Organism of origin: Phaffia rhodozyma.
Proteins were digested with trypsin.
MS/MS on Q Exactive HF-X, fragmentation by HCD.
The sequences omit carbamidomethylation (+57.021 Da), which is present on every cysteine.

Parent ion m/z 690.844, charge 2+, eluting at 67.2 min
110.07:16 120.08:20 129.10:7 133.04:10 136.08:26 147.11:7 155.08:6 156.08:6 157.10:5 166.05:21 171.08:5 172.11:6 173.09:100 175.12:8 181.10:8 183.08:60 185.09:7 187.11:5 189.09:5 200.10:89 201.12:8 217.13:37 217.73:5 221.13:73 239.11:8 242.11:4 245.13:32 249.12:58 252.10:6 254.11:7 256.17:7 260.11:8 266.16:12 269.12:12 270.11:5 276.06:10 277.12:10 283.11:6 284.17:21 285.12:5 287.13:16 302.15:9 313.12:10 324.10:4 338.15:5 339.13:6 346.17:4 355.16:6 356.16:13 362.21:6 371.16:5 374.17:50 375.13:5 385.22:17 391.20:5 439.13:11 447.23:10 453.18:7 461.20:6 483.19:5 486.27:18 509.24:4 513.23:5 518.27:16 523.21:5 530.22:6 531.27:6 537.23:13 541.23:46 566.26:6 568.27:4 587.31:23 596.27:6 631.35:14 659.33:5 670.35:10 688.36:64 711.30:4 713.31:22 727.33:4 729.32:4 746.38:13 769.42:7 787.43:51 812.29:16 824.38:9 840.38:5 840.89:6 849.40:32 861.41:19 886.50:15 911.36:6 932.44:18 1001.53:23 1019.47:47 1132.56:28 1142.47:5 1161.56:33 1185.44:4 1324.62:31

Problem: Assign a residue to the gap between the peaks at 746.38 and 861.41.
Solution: The residue matching the gap of 115.03 is aspartate (D), residue mass 115.03.

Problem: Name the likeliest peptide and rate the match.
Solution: {"TFLSADDIASANR": "99%"}

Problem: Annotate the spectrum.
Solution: immonium F at 120.08 | y1 at 175.12 | a2 at 221.13 | b2 at 249.12 | b3 at 362.21 | y4 at 447.23 | y5 at 518.27 | y6 at 631.35 | y7 at 746.38 | y8 at 861.41 | y9 at 932.44 | y10 at 1019.47 | y11 at 1132.56
Probably co-isolated: AQSSPFEYCDVVTTTTHK (3+), giving y1 at 147.11 | b2 at 200.10 | y2 at 284.17 | b3 at 287.13 | y3 at 385.22 | y4 at 486.27 | y5 at 587.31 | y6 at 688.36 | y7 at 787.43 | y8 at 886.50 | y9 at 1001.53 | y10 at 1161.56 | y11 at 1324.62